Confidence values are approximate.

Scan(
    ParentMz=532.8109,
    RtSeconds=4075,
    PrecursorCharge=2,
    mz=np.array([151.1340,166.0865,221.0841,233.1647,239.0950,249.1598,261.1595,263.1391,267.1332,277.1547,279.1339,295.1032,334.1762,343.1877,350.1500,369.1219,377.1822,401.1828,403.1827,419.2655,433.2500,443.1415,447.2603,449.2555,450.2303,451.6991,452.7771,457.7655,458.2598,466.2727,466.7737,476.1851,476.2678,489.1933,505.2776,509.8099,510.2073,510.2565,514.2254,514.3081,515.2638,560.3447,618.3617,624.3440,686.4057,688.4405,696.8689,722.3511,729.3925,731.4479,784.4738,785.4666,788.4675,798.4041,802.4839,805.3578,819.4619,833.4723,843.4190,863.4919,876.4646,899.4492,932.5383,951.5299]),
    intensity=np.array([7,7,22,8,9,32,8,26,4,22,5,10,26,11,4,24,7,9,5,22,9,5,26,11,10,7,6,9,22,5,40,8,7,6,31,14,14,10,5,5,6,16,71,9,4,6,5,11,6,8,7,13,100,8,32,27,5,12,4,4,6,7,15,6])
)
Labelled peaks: 166.0865 y1 +F, 263.1391 y2 +P, 377.1822 y3 +N, 505.2776 y4 +K, 618.3617 y5 +L, 731.4479 y6 +L, 788.4675 y7 +G, 951.5299 y8 +Y, 476.2678 y8^2, 277.1547 b2 +IY, 334.1762 b3 +G, 447.2603 b4 +L, 560.3447 b5 +L, 688.4405 b6 +K, 802.4839 b7 +N, 784.4738 b7-18, 249.1598 a2, 419.2655 a4
Interpretation: IYGLLKNPF
Confidence: secure, 99%
Other possibilities: n/a
Monoisotopic mass: 1063.6066 Da | Error: +0.6 ppm | Bond coverage: 8 of 8 | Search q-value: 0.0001 | Source protein: ATP-dependent zinc metalloprotease YME1L1 (YME1L1, Q96TA2) | Protein's organism: Homo sapiens | Residues the ladder does not order: none

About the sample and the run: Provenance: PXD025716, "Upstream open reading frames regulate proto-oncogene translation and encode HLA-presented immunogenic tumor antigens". The sample analysed here came from Homo sapiens. The workflow contained no protease digestion step. Frag. method: CID.